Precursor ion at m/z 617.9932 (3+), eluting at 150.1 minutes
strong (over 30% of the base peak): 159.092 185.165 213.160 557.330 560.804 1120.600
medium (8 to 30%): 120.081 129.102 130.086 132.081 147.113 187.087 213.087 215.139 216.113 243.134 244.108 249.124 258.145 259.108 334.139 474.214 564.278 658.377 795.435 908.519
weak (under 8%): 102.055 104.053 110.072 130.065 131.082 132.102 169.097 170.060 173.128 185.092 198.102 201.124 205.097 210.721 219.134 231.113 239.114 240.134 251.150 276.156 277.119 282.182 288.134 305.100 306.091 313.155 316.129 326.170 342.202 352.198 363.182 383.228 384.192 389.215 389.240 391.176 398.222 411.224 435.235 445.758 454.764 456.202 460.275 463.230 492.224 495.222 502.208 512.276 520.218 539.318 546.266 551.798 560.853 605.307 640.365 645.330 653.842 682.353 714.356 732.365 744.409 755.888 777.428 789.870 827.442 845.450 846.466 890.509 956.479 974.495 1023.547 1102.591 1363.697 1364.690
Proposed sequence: VLEFGWPDLHTPALEK (99%)
Calculated mass: 1850.9567 Da | Matched intensity: 85% | Protein match: Tensin-1 (TNS1, Q9HBL0) | Species: Homo sapiens | Neutral mass: 1850.958 Da | Residues whose order the peaks leave open: V1-L2
Peak labels:
immonium E: 102.055
immonium H: 110.072
immonium F: 120.081
y1-H2O: 129.102
y1-NH3: 130.086
y1: 147.113
immonium W: 159.092
internal PA: 169.097
internal PD-CO: 185.092
a2: 185.165
internal FG: 205.097
internal PD: 213.087
b2: 213.160
internal LE-CO: 215.139
internal GW-CO: 216.113
internal HT: 239.114
internal LE: 243.134
internal GW: 244.108
internal EF-CO: 249.124
internal LH: 251.150
y2-H2O: 258.145
internal EF-H2O: 259.108
y2: 276.156
internal EF: 277.119
internal PAL: 282.182
internal EFG-H2O: 316.129
internal PDL: 326.170
internal EFG: 334.139
b3: 342.202
internal LHT: 352.198
internal TPAL: 383.228
y7-H2O^2+: 389.215
y3: 389.240
internal FGW: 391.176
y7^2+: 398.222
internal PALE: 411.224
y8-H2O^2+: 445.758
y8^2+: 454.764
y4: 460.275
internal PDLH: 463.230
y9^2+: 512.276
internal EFGW: 520.218
y5-H2O: 539.318
y10-H2O^2+: 551.798
y5: 557.330
y10^2+: 560.804
internal PDLHT: 564.278
y6-H2O: 640.365
y11-NH3^2+: 645.330
y11^2+: 653.842
y6: 658.377
y12^2+: 682.353
b6-H2O: 714.356
b6: 732.365
y13^2+: 755.888
y7-H2O: 777.428
y7: 795.435
y8-H2O: 890.509
y8: 908.519
y9: 1023.547
y10-H2O: 1102.591
y10: 1120.600
y12: 1363.697

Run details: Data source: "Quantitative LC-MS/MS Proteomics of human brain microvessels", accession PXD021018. Taxon: Homo sapiens. The sample: material: brain microvessels; extract: tryptic peptides (FASP). Cleavage enzyme: trypsin. How were the spectra acquired? On Q Exactive HF, using HCD.